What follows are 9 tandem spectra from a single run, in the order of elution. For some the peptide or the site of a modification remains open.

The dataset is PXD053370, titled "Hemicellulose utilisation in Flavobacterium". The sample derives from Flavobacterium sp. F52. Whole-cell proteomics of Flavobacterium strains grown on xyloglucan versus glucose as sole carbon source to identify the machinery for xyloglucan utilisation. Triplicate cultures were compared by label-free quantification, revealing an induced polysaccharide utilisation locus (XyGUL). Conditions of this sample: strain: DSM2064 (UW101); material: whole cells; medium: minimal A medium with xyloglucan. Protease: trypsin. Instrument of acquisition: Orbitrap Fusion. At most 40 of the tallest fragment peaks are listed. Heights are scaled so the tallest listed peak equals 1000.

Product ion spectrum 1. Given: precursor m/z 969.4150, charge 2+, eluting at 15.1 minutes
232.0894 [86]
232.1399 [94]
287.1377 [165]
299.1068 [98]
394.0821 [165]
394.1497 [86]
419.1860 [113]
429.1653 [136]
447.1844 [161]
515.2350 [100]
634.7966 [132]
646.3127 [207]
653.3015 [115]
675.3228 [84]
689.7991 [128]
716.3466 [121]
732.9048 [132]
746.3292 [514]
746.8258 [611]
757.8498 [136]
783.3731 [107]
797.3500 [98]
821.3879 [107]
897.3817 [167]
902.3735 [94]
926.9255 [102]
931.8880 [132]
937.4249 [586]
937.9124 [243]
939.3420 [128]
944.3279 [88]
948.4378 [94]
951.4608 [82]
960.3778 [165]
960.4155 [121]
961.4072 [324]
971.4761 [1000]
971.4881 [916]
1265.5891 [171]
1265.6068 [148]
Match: SGGSGTPEFM(+15.99)STHPSDATR
Match confidence: low, 60%
Alternative assignments: none
Fragment matches:
646.3127 y6
783.3731 y7
746.3292 y13(2+)
897.3817 y17(2+)
447.1844 b6
429.1653 b6-18
419.1860 a6
960.4155 precursor-18(2+)
746.8258 y13(2+) isotope

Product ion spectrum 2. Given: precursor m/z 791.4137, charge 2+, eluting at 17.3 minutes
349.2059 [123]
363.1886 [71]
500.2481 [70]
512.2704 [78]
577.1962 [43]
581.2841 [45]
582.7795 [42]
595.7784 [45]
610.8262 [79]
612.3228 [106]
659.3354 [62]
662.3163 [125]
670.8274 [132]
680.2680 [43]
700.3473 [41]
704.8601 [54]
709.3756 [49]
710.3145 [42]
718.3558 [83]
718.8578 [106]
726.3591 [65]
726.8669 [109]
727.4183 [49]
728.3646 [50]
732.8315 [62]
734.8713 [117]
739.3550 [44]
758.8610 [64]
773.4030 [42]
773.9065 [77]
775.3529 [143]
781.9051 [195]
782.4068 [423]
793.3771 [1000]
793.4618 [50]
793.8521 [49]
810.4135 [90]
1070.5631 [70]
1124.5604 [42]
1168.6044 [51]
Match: IKESTHNIFYTTK
Match confidence: very high, 99%
Alternative assignments: none
PTMs: none; Formula: C72H112N18O22; Residues the ladder does not order: E3-S4, T5-N7
Fragment matches:
349.2059 y3
512.2704 y4
659.3354 y5
1124.5604 y9
670.8274 y11(2+)
734.8713 y12(2+)
810.4135 b7
1070.5631 b9
718.3558 b12(2+)
662.3163 y11-17(2+)
726.3591 y12-17(2+)
793.3771 b7-17
782.4068 precursor-18(2+)
718.8578 b12(2+) isotope
726.8669 y12-17(2+) isotope

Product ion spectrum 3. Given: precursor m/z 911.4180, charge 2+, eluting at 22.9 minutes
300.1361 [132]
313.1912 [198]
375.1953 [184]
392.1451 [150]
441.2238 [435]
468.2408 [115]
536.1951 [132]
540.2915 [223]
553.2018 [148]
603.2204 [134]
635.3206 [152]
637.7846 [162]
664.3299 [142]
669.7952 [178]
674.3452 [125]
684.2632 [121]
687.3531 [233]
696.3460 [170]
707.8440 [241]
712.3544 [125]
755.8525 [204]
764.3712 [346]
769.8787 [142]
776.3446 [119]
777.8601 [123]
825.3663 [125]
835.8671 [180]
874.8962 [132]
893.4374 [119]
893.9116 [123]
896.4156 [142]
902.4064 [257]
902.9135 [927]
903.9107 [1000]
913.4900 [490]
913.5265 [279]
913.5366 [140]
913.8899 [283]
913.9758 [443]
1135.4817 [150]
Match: YMNSGPGNASGVFVHER
Match confidence: high, 90%
Alternative assignments: none
PTMs: none; Formula: C78H116N24O25S; Residues the ladder does not order: Y1-M2, N3-G5, P6-V12, H15-R17
Fragment matches:
441.2238 y3
540.2915 y4
687.3531 y5
635.3206 y12(2+)
764.3712 y15(2+)
553.2018 b5
1135.4817 b12
755.8525 y15-17(2+)
902.4064 precursor-18(2+)
902.9135 precursor-17(2+)

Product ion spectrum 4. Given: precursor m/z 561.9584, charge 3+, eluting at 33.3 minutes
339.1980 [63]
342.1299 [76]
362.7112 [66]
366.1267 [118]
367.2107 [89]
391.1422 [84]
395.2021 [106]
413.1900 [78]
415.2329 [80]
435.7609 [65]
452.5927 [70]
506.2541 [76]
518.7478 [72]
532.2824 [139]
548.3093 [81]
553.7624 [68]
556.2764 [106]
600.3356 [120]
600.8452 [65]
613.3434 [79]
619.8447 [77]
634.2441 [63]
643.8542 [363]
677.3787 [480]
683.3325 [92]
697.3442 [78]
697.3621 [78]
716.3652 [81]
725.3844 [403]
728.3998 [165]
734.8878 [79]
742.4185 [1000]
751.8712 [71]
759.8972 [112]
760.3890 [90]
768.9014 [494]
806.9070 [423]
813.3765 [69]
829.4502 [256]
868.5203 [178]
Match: FSYSDLTKPLTQQR
Match confidence: very high, 99%
Alternative assignments: none
PTMs: none; Formula: C75H118N20O24; Residues the ladder does not order: D5-T7, P9-L10, T11-R14
Fragment matches:
532.2824 y4
742.4185 y6
435.7609 y7(2+)
600.3356 y10(2+)
643.8542 y11(2+)
725.3844 y12(2+)
768.9014 y13(2+)
362.7112 y6-18(2+)
759.8972 y13-18(2+)
760.3890 y13-17(2+)
366.1267 internal YSD

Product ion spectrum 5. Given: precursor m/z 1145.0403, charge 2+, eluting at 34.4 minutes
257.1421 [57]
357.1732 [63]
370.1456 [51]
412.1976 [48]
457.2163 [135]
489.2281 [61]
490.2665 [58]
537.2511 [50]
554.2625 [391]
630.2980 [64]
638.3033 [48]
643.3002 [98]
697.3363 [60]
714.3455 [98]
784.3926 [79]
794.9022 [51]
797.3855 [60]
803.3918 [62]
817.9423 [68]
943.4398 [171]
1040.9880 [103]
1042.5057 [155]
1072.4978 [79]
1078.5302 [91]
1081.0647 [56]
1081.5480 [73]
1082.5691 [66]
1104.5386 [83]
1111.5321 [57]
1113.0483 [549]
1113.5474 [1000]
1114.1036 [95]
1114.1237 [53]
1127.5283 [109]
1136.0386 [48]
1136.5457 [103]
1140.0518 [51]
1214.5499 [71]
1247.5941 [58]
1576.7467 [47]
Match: AHFTWATQVGDKVFM(+15.99)PYM(+15.99)K
Match confidence: very high, 99%
Alternative assignments: none
PTMs: oxidation on M15 and oxidation on M18; Formula: C106H153N25O28S2; Residues the ladder does not order: A1-H2, F3-T4, T7-Q8, G10-D11, K12-F14, P16-K19
Fragment matches:
554.2625 y4
1247.5941 y10
1040.9880 y17(2+)
457.2163 b4
643.3002 b5
714.3455 b6
943.4398 b8
1042.5057 b9
1214.5499 b11
794.9022 b14(2+)
490.2665 y4-64
797.3855 b7-18
1113.0483 precursor-64(2+)
1136.0386 precursor-18(2+)
1136.5457 precursor-17(2+)
1113.5474 precursor-64(2+) isotope

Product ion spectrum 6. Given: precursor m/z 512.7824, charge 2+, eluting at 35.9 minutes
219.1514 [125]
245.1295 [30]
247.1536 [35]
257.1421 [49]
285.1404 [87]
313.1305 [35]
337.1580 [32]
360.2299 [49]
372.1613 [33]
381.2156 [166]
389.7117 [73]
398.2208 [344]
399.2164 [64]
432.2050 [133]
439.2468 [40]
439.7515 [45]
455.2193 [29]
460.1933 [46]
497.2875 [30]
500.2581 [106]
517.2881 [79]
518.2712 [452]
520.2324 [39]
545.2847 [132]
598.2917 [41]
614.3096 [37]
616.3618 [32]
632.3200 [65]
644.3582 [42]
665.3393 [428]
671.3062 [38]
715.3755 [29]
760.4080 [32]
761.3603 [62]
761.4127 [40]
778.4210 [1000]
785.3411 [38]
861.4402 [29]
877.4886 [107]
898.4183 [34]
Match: FVLFHFSK
Match confidence: very high, 99%
Alternative assignments: none
PTMs: none; Formula: C53H73N11O10; Residues the ladder does not order: F6-K8
Fragment matches:
381.2156 y3
518.2712 y4
665.3393 y5
778.4210 y6
389.7117 y6(2+)
877.4886 y7
439.2468 y7(2+)
360.2299 b3
644.3582 b5
500.2581 y4-18
760.4080 y6-18
761.4127 y6-17
219.1514 a2
616.3618 a5
398.2208 internal LFH
432.2050 internal FHF
497.2875 internal VLFH
545.2847 internal LFHF
439.7515 y7(2+) isotope

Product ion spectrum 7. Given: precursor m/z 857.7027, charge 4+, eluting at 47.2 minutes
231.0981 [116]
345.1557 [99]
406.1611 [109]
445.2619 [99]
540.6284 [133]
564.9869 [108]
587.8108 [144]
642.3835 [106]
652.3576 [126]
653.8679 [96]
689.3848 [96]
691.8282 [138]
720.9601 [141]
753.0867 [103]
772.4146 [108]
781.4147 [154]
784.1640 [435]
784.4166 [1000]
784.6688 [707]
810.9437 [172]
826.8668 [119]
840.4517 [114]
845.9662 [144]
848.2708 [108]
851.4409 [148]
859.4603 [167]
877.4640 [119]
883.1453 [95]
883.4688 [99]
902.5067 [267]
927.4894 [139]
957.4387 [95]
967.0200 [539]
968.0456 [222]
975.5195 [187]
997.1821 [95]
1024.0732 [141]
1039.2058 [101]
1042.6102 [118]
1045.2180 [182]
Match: FFPLFEEASSNLIELASNLHEAVNLPLKER
Match confidence: high, 90%
Alternative assignments: none
PTMs: none; Formula: C157H243N39O47; Residues the ladder does not order: P3-F5, E7-I13, S17-L25, P26-R30
Fragment matches:
642.3835 y5
540.6284 y14(3+)
845.9662 y15(2+)
902.5067 y16(2+)
967.0200 y17(2+)
883.1453 y24(3+)
1045.2180 y28(3+)
784.1640 y28(4+)
652.3576 b5
406.1611 internal FEE
784.4166 y28(4+) isotope
784.6688 y28(4+) 2nd isotope

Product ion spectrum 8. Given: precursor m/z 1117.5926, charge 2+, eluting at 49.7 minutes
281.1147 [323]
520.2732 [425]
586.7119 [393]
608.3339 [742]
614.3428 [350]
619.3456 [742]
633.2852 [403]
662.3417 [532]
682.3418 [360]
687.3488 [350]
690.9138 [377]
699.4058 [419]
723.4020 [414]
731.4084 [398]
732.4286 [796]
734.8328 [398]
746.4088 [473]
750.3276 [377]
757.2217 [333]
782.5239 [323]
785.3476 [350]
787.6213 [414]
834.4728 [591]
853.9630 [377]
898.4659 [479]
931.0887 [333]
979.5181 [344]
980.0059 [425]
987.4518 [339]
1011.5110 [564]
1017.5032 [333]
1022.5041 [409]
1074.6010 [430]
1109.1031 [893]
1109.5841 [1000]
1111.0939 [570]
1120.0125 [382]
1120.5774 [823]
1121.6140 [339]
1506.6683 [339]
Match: LYKDVLTFGQNLSFAYINK
Match confidence: high, 90%
Alternative assignments: none
PTMs: none; Formula: C106H160N24O29; Residues the ladder does not order: L1-Y2, K3-D4, T7-F14, A15-K19
Fragment matches:
608.3339 y5
979.5181 y17(2+)
520.2732 b4
619.3456 b5
732.4286 b6
1109.1031 precursor-17(2+)

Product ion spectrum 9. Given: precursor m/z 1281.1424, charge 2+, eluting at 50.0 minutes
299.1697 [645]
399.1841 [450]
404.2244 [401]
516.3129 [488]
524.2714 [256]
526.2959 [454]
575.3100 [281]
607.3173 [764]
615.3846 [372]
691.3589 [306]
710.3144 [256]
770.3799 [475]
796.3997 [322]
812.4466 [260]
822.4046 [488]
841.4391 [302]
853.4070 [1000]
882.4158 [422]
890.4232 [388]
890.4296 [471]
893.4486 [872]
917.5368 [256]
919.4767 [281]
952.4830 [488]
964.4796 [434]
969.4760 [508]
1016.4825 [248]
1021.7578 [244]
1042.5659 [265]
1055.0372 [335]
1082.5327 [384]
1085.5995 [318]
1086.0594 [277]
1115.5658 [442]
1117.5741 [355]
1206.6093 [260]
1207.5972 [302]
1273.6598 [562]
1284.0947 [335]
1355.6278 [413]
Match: no reliable match
Seems to contain ions of: YSDVLLMAAELGSGNAQAYFDAVR [z=2] - y5 607.3173, y6 770.3799, b7 822.4046, b8 893.4486, b9 964.4796, y8 969.4760, b11 1206.6093, y13 1355.6278